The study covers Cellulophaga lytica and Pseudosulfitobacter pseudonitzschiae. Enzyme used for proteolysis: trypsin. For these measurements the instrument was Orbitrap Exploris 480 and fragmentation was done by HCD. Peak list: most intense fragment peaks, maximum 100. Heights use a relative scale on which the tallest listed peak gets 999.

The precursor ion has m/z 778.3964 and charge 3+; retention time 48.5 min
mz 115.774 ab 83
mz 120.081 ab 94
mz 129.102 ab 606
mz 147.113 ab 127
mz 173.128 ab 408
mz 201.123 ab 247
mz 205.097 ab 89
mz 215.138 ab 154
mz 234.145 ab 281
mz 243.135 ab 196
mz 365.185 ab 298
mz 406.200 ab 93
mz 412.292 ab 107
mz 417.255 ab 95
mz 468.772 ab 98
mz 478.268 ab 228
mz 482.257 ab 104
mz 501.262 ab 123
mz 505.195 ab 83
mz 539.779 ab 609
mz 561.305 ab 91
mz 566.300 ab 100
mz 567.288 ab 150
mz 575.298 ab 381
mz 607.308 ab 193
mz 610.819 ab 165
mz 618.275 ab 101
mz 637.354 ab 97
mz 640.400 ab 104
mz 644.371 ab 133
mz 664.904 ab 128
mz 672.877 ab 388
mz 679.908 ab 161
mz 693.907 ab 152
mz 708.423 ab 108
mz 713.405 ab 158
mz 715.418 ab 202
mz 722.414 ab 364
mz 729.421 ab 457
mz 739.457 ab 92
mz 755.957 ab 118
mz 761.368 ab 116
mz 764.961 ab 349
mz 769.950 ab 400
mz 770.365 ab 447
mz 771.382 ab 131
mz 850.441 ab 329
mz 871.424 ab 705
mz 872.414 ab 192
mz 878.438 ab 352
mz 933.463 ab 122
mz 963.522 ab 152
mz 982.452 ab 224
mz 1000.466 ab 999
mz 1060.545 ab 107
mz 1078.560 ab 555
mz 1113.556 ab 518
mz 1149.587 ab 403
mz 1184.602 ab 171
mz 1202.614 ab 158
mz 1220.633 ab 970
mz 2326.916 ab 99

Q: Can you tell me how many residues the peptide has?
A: Its length is 21 residues.

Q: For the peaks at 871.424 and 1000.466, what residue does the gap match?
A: The peaks are 129.042 apart, matching glutamate (E) with residue mass 129.043.

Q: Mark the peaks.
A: 129.102 -> y1-18, 147.113 -> y1, 173.128 -> a2, 201.123 -> b2, 215.138 -> IE-28 internal, 234.145 -> y2, 243.135 -> IE internal, 365.185 -> y3, 406.200 -> YEL internal, 478.268 -> y4, 539.779 -> b10^2, 566.300 -> b11-18^2, 575.298 -> b11^2, 607.308 -> y5, 610.819 -> b12^2, 770.365 -> y6, 850.441 -> b8, 871.424 -> y7, 963.522 -> b9, 982.452 -> y8-18, 1000.466 -> y8, 1060.545 -> b10-18, 1078.560 -> b10, 1113.556 -> y9, 1149.587 -> b11, 1184.602 -> y10, 1202.614 -> b12-18, 1220.633 -> b12

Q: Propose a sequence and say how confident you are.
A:
1. SIGIHLNDLDAAIETYELMSK: confident, 99%

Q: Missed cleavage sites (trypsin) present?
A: It has none.

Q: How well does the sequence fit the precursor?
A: Calc. m/z 778.3946, error +2.3 ppm.

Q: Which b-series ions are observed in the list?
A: b2, b8, b9, b10, b11 and b12.

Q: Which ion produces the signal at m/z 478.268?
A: Identity of m/z 478.268: y4 - the last 4 residues (LMSK), charge 1+.